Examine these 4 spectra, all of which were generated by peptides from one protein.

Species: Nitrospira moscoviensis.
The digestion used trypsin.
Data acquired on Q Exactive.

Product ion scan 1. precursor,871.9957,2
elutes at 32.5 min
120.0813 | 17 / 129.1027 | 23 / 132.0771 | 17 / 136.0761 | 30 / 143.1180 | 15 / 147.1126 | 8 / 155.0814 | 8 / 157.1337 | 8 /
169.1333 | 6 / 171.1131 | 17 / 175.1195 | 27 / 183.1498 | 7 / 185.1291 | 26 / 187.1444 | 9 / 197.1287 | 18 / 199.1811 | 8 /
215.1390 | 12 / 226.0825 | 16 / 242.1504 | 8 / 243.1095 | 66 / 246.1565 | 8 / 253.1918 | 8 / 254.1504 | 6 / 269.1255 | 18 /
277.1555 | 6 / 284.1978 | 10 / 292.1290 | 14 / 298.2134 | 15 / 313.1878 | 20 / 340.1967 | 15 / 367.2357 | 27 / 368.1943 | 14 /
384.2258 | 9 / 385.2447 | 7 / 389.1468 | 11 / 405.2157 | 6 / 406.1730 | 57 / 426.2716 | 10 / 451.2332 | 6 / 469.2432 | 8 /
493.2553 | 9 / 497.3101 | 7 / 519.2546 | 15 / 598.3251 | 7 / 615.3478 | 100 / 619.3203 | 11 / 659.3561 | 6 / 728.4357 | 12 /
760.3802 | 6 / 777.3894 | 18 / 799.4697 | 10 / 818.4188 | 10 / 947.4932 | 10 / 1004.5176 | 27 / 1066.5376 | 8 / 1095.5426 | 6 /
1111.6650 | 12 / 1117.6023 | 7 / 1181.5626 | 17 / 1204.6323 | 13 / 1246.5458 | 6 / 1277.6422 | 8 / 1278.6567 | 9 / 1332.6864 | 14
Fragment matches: 147.1126 (y(1) +K); 615.3478 (y(6)); 728.4357 (y(7) +L); 799.4697 (y(8) +A); 1111.6650 (y(11) +ALQ); 243.1095 (b(2) +NQ); 406.1730 (b(3) +Y); 519.2546 (b(4) +L); 129.1027 (y(1)-H2O); 598.3251 (y(6)-NH3); 226.0825 (b(2)-NH3); 389.1468 (b(3)-NH3); 269.1255 (internal PGN); 298.2134 (internal LIA); 313.1878 (internal ALQ); 368.1943 (internal PGNV); 384.2258 (internal ALQA); 405.2157 (internal QYL); 426.2716 (internal IALQ); 469.2432 (internal PGNVT); 136.0761 (immonium Y)
Candidate peptides:
1. NQYLIALQALPGNVTK 99%

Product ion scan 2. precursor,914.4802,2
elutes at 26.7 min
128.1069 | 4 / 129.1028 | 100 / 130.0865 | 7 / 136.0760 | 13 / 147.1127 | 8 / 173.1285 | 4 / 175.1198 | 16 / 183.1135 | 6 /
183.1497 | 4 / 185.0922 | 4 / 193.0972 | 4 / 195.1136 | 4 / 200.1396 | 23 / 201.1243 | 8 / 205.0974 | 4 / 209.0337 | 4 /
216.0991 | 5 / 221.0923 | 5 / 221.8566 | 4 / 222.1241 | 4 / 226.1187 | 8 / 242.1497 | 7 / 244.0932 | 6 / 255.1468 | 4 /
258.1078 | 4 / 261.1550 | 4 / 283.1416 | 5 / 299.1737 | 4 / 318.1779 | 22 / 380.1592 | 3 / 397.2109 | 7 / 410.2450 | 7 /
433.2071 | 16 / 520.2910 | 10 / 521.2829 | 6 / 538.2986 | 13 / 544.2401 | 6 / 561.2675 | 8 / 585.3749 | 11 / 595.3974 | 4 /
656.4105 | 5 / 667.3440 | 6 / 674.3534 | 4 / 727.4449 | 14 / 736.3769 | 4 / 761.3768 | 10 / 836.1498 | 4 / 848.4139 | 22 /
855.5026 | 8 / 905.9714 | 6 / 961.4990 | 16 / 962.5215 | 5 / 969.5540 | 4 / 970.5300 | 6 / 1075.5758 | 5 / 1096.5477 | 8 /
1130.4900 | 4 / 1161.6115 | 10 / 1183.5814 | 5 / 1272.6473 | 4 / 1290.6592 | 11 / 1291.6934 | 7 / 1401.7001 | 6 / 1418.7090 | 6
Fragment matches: 147.1127 (y(1) +K); 261.1550 (y(2) +N); 318.1779 (y(3) +G); 433.2071 (y(4) +D); 561.2675 (y(5) +Q); 674.3534 (y(6) +L); 761.3768 (y(7) +S); 848.4139 (y(8) +S); 961.4990 (y(9) +L); 1161.6115 (y(11) +SL); 1290.6592 (y(12) +E); 1418.7090 (y(13) +Q); 410.2450 (b(4)); 538.2986 (b(5) +Q); 667.3440 (b(6) +E); 129.1028 (y(1)-H2O); 130.0865 (y(1)-NH3); 544.2401 (y(5)-NH3); 1272.6473 (y(12)-H2O); 1401.7001 (y(13)-NH3); 193.0972 (b(2)-H2O); 520.2910 (b(5)-H2O); 736.3769 (b(7)-H2O); 962.5215 (b(9)-H2O); 183.1135 (a(2)); 905.9714 (prec-NH3^2)
Candidate peptides:
1. (-17.03)-QVAKQESLLSSLQDGNK 99%
Probably co-isolated: VTNNSSGEHGFLLTADENQAAPTVLR/3 at m/z 914.46, with 175.1198 (y(1)); 201.1243 (b(2)); 585.3749 (y(5)); 656.4105 (y(6)); 727.4449 (y(7)); 855.5026 (y(8)); 969.5540 (y(9)); 1130.4900 (b(11))

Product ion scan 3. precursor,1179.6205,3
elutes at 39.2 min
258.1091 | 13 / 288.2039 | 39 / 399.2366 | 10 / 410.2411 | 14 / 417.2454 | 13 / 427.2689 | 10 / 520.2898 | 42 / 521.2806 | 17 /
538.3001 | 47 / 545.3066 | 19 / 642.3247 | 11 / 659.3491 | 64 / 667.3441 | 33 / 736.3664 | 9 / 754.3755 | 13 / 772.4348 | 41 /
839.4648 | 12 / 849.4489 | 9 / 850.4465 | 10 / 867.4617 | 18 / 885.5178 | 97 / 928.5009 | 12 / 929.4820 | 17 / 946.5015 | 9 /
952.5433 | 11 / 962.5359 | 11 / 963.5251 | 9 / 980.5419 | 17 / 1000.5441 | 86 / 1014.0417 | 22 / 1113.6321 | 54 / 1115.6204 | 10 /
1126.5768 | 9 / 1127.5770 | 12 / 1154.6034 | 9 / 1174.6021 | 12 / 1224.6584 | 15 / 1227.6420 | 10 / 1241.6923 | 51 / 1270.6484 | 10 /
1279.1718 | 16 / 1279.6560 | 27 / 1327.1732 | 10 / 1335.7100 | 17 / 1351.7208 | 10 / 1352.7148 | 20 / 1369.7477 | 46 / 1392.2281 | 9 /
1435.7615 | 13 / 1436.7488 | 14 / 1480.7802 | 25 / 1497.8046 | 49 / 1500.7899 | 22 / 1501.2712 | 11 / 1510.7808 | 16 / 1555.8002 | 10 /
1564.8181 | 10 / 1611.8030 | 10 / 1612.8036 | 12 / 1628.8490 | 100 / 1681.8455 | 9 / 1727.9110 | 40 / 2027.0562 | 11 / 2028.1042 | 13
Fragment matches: 288.2039 (y(2) +LR); 417.2454 (y(3) +E); 545.3066 (y(4) +Q); 659.3491 (y(5) +N); 772.4348 (y(6) +L); 885.5178 (y(7) +L); 1000.5441 (y(8) +D); 1113.6321 (y(9) +I); 1241.6923 (y(10) +Q); 1369.7477 (y(11) +Q); 1497.8046 (y(12) +Q); 1628.8490 (y(13) +M); 1727.9110 (y(14) +V); 928.5009 (y(15)^2 +K); 1014.0417 (y(17)^2 +GN); 1279.1718 (y(22)^2); 1335.7100 (y(23)^2 +L); 1435.7615 (y(25)^2 +SL); 410.2411 (b(4)); 538.3001 (b(5) +Q); 667.3441 (b(6) +E); 754.3755 (b(7) +S); 867.4617 (b(8) +L); 980.5419 (b(9) +L); 1154.6034 (b(11) +SS); 1510.7808 (b(14) +LQD); 1681.8455 (b(16) +GN); 399.2366 (y(3)-H2O); 642.3247 (y(5)-NH3); 1224.6584 (y(10)-NH3); 1352.7148 (y(11)-NH3); 1480.7802 (y(12)-NH3); 1126.5768 (y(19)-H2O^2); 1270.6484 (y(22)-NH3^2); 1555.8002 (y(27)-NH3^2); 520.2898 (b(5)-H2O); 736.3664 (b(7)-H2O); 849.4489 (b(8)-H2O); 962.5359 (b(9)-H2O); 963.5251 (b(9)-NH3); 946.5015 (b(18)-NH3^2); 839.4648 (a(8)); 952.5433 (a(9)); 258.1091 (internal QE); 427.2689 (internal VAKQ); 850.4465 (b(8)-H2O M+1)
Candidate peptides:
1. (-17.03)-QVAKQESLLSSLQDGNKVMQQQIDLLNQELR 99%

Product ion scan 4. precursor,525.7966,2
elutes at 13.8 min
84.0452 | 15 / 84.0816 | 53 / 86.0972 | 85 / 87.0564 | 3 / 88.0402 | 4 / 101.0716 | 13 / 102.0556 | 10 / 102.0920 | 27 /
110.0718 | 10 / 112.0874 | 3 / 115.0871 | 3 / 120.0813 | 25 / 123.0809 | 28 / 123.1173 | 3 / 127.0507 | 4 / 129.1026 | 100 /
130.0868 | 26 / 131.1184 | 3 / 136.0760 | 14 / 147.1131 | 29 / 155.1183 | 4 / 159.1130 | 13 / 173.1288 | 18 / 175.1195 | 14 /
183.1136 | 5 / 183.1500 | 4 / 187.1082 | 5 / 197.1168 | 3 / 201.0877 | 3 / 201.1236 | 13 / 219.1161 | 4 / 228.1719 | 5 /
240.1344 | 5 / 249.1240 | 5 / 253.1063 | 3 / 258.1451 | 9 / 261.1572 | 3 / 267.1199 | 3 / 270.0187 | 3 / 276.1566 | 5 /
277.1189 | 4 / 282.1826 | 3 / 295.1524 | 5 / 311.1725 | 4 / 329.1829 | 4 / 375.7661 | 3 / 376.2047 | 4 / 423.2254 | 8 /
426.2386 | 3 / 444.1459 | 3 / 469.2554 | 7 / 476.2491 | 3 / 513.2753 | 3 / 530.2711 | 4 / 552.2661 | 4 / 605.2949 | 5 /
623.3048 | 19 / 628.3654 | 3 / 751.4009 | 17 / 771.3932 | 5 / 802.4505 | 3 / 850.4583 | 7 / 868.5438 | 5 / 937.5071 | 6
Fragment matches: 147.1131 (y(1) +K); 276.1566 (y(2) +E); 423.2254 (y(3) +F); 552.2661 (y(4) +E); 623.3048 (y(5) +A); 751.4009 (y(6) +K); 376.2047 (y(6)^2); 850.4583 (y(7) +V); 937.5071 (y(8) +S); 469.2554 (y(8)^2); 201.1236 (b(2) +LS); 628.3654 (b(6)); 129.1026 (y(1)-H2O); 130.0868 (y(1)-NH3); 258.1451 (y(2)-H2O); 605.2949 (y(5)-H2O); 183.1136 (b(2)-H2O); 282.1826 (b(3)-H2O); 173.1288 (a(2)); 159.1130 (internal SV-CO); 187.1082 (internal SV); 201.0877 (internal AE); 228.1719 (internal VK); 249.1240 (internal EF-CO); 277.1189 (internal EF); 311.1725 (internal KAE-H2O); 329.1829 (internal KAE); 476.2491 (internal KAEF); 84.0452 (immonium E-H2O); 84.0816 (immonium K-NH3); 86.0972 (immonium L/I); 102.0556 (immonium E); 120.0813 (immonium F)
Candidate peptides:
1. LSVKAEFEK 99%

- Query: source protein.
  Lipoprotein (NITMOv2_3711, A0A0K2GGL1).

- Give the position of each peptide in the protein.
  QVAKQESLLSSLQDGNK (51-67), QVAKQESLLSSLQDGNKVMQQQIDLLNQELR (51-81), NQYLIALQALPGNVTK (192-207), LSVKAEFEK (208-216).

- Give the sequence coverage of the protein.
  Coverage by residue: 56 of 252 (22%).